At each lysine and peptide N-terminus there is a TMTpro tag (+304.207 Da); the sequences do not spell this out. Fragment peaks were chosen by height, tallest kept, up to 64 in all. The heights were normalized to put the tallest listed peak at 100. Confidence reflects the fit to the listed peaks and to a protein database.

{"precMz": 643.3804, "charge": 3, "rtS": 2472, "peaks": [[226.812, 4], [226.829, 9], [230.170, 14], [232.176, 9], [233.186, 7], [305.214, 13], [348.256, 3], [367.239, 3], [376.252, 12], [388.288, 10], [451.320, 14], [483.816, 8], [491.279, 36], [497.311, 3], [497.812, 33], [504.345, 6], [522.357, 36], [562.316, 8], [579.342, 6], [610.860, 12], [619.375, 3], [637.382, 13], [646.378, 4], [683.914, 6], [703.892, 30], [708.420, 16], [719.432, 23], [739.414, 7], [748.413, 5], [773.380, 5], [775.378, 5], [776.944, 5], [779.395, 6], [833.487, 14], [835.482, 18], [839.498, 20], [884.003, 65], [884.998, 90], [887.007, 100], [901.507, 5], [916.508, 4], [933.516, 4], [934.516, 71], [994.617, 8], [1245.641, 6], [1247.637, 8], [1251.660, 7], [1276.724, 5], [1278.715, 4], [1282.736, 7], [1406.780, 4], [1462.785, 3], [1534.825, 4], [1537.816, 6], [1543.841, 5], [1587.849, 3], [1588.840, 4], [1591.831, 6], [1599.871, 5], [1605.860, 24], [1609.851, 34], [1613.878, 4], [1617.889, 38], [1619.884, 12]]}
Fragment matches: 451.320 (y1) | 522.357 (y2) | 637.382 (y3) | 708.420 (y4) | 934.516 (y6) | 683.914 (y7^2+) | 719.432 (y8^2+) | 776.944 (y9^2+) | 376.252 (b1) | 491.279 (b2) | 562.316 (b3) | 994.617 (b4) | 497.812 (b4^2+) | 610.860 (b6^2+) | 646.378 (b7^2+) | 1406.780 (b8) | 703.892 (b8^2+) | 739.414 (b9^2+) | 504.345 (y2-18) | 619.375 (y3-18) | 916.508 (y6-18) | 348.256 (a1) | 305.214 (cleaved tag)
Likeliest peptide: ADAKPEADAK
Match confidence: 0.99
Calculated mass: 1927.1196 Da
Matched intensity: 38%
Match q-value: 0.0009

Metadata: The protease here was trypsin. The mass spectrometer was Orbitrap Fusion Lumos.